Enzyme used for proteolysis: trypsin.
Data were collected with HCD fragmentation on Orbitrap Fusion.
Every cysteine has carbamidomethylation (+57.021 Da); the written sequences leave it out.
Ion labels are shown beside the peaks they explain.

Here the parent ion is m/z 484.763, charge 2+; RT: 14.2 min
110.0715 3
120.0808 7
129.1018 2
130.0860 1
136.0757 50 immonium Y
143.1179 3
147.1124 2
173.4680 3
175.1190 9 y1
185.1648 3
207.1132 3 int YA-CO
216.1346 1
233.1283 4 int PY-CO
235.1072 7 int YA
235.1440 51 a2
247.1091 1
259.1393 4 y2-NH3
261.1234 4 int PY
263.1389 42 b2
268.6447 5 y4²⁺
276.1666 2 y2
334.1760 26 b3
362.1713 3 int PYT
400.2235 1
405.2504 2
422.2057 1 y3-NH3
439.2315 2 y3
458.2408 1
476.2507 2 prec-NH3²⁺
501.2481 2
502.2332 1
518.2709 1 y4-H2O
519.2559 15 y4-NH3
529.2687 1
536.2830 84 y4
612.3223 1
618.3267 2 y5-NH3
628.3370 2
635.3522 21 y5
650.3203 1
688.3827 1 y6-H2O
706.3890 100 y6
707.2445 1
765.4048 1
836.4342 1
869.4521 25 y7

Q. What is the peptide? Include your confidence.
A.
#1 VYAVPYTR [0.99]

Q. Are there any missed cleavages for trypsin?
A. Zero.

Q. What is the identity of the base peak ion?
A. That peak, m/z 706.3890, is y6: the last 6 residues (AVPYTR), charge 1+.

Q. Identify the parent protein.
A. UDP-glucuronosyltransferase (Ugt1a5, B2RT14), residues 75 to 82.